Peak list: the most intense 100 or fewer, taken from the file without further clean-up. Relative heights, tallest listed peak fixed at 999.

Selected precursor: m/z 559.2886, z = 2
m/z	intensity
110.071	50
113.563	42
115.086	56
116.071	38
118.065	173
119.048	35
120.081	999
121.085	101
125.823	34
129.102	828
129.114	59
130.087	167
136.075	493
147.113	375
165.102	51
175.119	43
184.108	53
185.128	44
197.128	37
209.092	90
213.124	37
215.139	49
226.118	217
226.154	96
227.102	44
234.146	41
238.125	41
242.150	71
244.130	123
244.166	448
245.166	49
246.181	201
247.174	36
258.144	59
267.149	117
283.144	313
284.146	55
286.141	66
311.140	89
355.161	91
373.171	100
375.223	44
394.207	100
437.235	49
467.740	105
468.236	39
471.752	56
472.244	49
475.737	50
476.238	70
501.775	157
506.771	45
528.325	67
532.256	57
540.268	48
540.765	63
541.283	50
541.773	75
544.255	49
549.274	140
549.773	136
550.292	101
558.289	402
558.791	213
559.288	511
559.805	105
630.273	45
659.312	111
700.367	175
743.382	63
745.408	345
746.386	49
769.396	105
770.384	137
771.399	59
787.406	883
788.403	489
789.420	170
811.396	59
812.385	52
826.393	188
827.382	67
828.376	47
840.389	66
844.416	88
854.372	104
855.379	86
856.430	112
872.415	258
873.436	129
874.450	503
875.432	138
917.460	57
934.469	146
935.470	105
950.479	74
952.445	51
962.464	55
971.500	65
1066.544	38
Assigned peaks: 147.113 (y1); 246.181 (y2); 375.223 (y3); 745.408 (y7); 874.450 (y8); 501.775 (y9 2+); 244.130 (b2); 373.171 (b3); 630.273 (b6); 129.102 (y1-H2O); 130.087 (y1-NH3); 226.118 (b2-H2O); 227.102 (b2-NH3); 355.161 (b3-H2O); 559.288 (prec 2+)
Putative peptide: DKEGEALEVK
Reliability: 99%
PTMs: none; Formula: C47H80N12O19; Calculated mass: 1116.5663 Da; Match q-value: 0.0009; Stretches of unproven order: G4-A6

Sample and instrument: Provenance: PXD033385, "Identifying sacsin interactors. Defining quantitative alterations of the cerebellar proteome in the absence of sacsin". Species listed for the study: Homo sapiens and Mus musculus. Conditions of this sample: strain: C57BL/6; material: cerebellum; genotype: Sacs knockout; extract: whole tissue lysate (8 M urea); method: Orbitrap Exploris 480. The peptides result from digestion with trypsin. The peptide ions were fragmented by HCD.